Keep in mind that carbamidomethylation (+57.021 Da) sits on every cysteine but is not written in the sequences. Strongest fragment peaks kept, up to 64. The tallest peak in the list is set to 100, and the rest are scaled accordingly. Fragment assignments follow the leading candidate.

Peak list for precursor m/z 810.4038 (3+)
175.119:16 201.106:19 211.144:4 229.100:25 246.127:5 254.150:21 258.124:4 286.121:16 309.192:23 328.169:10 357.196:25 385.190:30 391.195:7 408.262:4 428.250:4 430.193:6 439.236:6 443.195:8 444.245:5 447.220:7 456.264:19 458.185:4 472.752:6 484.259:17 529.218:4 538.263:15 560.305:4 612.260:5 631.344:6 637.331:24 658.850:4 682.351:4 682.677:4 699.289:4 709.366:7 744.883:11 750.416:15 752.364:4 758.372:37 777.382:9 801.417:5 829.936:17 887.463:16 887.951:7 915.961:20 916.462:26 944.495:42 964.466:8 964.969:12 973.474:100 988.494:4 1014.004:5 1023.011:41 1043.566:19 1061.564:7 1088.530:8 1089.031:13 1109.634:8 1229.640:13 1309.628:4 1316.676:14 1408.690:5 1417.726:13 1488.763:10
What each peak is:
175.119 y1
201.106 internal-PM-28
229.100 internal-PM
254.150 b3
286.121 internal-GPM
328.169 internal-PMV
357.196 a4
385.190 b4
391.195 y3
443.195 internal-PMVN[+0.9840]
444.245 y7^2
456.264 a5
472.752 y8^2
484.259 b5
538.263 y4
637.331 y5
709.366 y12^2
744.883 y13^2
750.416 y6
758.372 y21^3
777.382 y22^3
829.936 y15^2
915.961 y17^2
916.462 y17^2 13C
944.495 y8
964.466 y18-18^2
964.969 y18-17^2
973.474 y18^2
1014.004 y19-18^2
1023.011 y19^2
1043.566 y9
1088.530 y20^2
1089.031 y20^2 13C
1229.640 y10
1316.676 y11
1417.726 y12
1488.763 y13
Peptide matches:
1. VGPMVN[+0.9840]GDGLATSWVGHIVFTDR: highly likely, 95%
Modified residues: deamidation on N6 | Formula: C108H165N29O33S | Calculated monoisotopic mass: 2428.1845 Da | Precursor mass error: +2.1 ppm | Matched intensity: 81% | Backbone bonds with an ion: 19 of 22 | Measured neutral mass: 2428.190 Da | Residues whose order the peaks leave open: G7-D8, G9-L10, T21-D22

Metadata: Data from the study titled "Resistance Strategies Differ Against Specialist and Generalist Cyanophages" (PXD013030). Recorded for this sample: organism: Synechococcus; treatment: cyanophage infection. Digestion was done with trypsin. Instrument: Q Exactive; fragmentation: HCD.